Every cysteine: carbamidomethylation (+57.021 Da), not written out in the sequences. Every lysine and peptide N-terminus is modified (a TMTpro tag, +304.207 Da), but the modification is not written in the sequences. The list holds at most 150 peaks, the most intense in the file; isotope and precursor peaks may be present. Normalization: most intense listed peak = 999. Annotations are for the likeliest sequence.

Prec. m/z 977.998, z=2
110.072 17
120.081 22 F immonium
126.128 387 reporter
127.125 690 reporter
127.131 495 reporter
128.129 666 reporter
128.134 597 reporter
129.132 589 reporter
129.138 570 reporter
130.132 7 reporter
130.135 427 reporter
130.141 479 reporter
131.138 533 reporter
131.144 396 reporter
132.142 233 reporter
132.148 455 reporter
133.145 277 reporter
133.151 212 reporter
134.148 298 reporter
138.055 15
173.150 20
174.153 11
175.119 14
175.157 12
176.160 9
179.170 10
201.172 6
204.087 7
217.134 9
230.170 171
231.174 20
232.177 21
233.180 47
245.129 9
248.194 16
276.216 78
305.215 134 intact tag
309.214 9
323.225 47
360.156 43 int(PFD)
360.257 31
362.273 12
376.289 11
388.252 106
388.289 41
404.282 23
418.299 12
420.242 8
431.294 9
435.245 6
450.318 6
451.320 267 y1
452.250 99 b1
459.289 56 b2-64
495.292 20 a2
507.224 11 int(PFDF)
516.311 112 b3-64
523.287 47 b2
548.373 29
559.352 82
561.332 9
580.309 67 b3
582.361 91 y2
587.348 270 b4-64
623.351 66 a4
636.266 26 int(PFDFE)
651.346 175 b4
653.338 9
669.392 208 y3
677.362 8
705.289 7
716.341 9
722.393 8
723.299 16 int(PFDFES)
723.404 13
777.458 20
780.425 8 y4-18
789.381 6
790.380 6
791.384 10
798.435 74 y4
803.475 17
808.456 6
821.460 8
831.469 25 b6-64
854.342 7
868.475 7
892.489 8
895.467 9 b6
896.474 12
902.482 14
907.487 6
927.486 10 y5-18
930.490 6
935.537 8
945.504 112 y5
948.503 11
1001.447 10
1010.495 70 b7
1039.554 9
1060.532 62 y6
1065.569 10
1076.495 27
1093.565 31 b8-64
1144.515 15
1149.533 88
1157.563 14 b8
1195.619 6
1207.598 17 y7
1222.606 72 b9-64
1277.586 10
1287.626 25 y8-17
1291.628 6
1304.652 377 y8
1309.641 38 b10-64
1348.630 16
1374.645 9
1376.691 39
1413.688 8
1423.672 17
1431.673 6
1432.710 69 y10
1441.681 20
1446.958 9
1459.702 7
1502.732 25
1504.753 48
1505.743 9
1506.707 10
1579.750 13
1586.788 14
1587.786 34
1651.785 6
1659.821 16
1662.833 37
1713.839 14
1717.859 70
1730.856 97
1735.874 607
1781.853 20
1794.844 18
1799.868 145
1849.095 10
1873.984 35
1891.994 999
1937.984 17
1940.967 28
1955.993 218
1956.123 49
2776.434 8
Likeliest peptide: M[Oxidation]AGAPFDFESMK (confidence 99%)
Theoretical neutral mass: 1953.9826 Da | Share of listed intensity explained: 72% | Backbone bonds with an ion: 11 of 11 | Protein match: Rab GDP dissociation inhibitor (GDI1, A0A9F2R8H3) | Order not fixed by the main ion series: none

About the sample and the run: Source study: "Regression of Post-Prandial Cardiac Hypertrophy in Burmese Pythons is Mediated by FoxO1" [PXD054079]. Organism(s): Python bivittatus. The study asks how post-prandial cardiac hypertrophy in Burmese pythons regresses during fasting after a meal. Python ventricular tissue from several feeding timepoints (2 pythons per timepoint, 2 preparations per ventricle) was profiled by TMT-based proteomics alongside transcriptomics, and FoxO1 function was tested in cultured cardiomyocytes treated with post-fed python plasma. Recorded for this sample: material: heart ventricle tissue; mixed: pooled feeding timepoints (TMT multiplex). The protease used was trypsin. Instrument: Q Exactive HF-X. Multiply charged fragments may be listed at their singly charged m/z, since the data were charge-deconvoluted.